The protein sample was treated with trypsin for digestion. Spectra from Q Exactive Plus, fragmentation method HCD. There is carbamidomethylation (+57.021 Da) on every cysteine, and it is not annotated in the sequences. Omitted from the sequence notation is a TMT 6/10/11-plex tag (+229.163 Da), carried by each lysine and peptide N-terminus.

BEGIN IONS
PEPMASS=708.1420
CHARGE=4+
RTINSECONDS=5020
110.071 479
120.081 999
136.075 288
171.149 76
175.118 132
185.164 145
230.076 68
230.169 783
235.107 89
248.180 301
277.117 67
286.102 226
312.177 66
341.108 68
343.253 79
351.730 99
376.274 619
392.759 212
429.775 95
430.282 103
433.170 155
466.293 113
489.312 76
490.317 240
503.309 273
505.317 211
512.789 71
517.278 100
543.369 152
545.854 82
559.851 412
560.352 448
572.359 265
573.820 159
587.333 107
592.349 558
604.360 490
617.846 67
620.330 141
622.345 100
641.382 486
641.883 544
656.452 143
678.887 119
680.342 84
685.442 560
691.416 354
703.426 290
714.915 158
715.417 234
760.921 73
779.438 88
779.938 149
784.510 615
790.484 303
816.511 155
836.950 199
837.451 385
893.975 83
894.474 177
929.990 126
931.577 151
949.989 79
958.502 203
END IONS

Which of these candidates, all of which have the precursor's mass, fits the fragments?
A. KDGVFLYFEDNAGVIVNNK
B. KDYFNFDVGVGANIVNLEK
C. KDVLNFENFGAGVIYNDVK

A, sequence KDGVFLYFEDNAGVIVNNK.

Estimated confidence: 90%
Ion assignments: 120.081 = immonium F; 136.075 = immonium Y; 230.169 = tag ion; 351.730 = b2++; 376.274 = y1; 429.775 = b4++; 490.317 = y2; 503.309 = b5++; 559.851 = b6++; 560.352 = b6++ isotope; 587.333 = y3-NH3; 604.360 = y3; 641.382 = b7++; 641.883 = b7++ isotope; 703.426 = y4; 714.915 = b8++; 715.417 = b8++ isotope; 779.438 = b9++; 779.938 = b9++ isotope; 816.511 = y5; 836.950 = b10++; 837.451 = b10++ isotope; 893.975 = b11++; 894.474 = b11++ isotope